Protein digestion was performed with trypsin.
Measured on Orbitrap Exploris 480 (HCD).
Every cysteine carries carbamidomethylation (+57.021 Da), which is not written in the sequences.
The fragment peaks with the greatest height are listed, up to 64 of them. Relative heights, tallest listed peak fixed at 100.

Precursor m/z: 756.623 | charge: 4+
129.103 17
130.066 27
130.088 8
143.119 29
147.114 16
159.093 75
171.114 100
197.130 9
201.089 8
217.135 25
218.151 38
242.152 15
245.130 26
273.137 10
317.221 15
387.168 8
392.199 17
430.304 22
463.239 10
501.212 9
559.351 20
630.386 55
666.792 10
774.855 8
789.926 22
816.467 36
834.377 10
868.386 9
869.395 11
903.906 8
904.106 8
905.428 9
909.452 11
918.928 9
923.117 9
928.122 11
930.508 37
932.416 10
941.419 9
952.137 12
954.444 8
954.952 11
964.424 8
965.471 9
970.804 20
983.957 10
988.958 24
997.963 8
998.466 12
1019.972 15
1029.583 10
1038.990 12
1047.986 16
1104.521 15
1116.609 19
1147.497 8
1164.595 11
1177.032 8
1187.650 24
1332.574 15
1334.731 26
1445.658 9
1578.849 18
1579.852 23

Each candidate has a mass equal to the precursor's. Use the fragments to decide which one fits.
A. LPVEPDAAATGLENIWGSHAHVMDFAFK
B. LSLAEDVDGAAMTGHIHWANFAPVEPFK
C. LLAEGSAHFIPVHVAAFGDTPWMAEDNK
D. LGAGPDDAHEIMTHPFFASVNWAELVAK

Best fit: D
How many b and y ions does each candidate match? 3 for A, 3 for B, 2 for C and 24 for D.

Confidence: very strong
Identified fragments: 171.114 -> b2, 159.093 -> imm. W, 630.386 -> y6, 218.151 -> y2, 930.508 -> y8, 816.467 -> y7, 143.119 -> a2, 1334.731 -> y12, 245.130 -> int(PF), 217.135 -> int(PF-CO), 1187.650 -> y11, 988.958 -> b19-H2O 2+, 1579.852 -> y14 M+1, 430.304 -> y4, 789.926 -> y14 2+, 559.351 -> y5, 970.804 -> y27 3+, 1116.609 -> y10, 1578.849 -> y14, 392.199 -> int(PFF), 129.103 -> y1-H2O, 147.114 -> y1, 1104.521 -> b21 2+, 242.152 -> b3, 317.221 -> y3, 998.466 -> b19 2+ M+1, 954.952 -> b18 2+ M+1, 928.122 -> y25 3+, 463.239 -> int(PFFA), 834.377 -> b9, 1029.583 -> y9, 1445.658 -> b14, 918.928 -> b17 2+, 501.212 -> int(NWAE), 997.963 -> b19 2+, 954.444 -> b18 2+, 201.089 -> int(AE), 130.088 -> y1-NH3, 387.168 -> int(WAE)